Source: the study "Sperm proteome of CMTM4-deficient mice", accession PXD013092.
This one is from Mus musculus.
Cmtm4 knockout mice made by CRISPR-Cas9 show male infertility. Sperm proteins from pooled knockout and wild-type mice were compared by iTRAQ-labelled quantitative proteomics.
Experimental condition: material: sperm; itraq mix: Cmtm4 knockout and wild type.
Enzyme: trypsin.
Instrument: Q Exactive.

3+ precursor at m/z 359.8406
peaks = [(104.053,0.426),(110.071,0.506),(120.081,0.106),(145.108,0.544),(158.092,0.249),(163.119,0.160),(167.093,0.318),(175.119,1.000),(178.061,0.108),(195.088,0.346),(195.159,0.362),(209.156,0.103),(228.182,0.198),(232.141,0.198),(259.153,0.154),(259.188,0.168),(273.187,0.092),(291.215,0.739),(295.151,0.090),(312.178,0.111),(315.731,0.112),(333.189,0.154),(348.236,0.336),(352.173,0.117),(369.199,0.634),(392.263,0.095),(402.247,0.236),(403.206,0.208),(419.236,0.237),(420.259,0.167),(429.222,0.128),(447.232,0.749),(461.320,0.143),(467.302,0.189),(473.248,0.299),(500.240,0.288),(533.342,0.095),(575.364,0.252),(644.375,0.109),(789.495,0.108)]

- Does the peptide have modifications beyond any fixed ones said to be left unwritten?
  Yes. The peptide carries the following: an iTRAQ 4-plex tag on the N-terminus.

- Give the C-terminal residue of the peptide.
  R, arginine.

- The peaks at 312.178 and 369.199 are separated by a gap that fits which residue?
  The gap is 57.021, which matches glycine (G), residue mass 57.021.

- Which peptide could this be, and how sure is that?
  [iTRAQ4plex]-STNMMGHR - 99%

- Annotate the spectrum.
  104.053 (imm. M), 110.071 (imm. H), 145.108 (intact tag), 158.092 (y1-NH3), 167.093 (int. GH-CO), 175.119 (y1), 195.088 (int. GH), 232.141 (b1), 295.151 (y2-NH3), 312.178 (y2), 333.189 (b2), 352.173 (y3-NH3), 369.199 (y3), 419.236 (a3), 429.222 (b3-H2O), 447.232 (b3), 500.240 (y4)

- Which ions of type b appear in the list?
  b1, b2 and b3.

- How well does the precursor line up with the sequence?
  The error is +2.1 ppm, given a calculated m/z of 359.8398.

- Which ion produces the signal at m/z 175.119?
  m/z 175.119 is due to y1, that is, the last residue (R), charge 1+.